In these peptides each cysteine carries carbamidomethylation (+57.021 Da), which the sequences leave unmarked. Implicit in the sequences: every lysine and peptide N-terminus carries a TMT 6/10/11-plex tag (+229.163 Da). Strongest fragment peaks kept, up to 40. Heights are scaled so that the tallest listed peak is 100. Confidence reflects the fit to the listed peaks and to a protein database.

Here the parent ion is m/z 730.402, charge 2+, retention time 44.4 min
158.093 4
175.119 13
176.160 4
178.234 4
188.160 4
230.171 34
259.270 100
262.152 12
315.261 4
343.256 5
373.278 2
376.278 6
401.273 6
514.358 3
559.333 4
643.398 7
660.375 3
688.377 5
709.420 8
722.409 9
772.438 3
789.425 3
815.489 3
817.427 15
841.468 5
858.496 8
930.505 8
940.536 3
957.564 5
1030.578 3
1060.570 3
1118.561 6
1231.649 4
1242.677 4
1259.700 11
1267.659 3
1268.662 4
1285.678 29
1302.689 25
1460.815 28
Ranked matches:
1) LSEEELVQQR, probability 0.99
Backbone bonds with an ion: 6 of 9 | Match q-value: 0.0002 | Protein: Acetyl-coenzyme A carboxylase carboxyl transferase subunit alpha (accA, O34847) | Location: 296-305 | Precursor neutral mass: 1458.789 Da
What each peak is: y1-NH3 158.093; y1 175.119; intact tag 230.171; a1 315.261; b1 343.256; b3 559.333; y5 643.398; b4 688.377; y6 772.438; a5 789.425; b5 817.427; b6 930.505; b9-NH3 1268.662; b9 1285.678

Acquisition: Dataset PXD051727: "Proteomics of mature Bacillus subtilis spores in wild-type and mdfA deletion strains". Derived from Bacillus subtilis PY79. The digestion used trypsin. Data were collected on Orbitrap Fusion.